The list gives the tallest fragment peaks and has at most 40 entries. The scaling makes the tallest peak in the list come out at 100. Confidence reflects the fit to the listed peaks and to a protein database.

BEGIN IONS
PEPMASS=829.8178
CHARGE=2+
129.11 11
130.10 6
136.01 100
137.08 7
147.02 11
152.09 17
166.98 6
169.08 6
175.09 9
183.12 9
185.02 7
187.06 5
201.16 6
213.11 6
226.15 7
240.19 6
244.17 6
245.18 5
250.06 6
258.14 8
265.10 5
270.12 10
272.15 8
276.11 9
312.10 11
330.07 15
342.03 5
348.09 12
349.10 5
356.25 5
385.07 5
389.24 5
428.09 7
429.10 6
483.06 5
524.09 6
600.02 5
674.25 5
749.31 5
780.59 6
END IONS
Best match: no reliable match
Observed mass: 1657.621 Da

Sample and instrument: The sample is from Mus musculus. Measurements were performed with Orbitrap Fusion Lumos as the instrument. Fragment masses are of low resolution, good to about 0.5 m/z.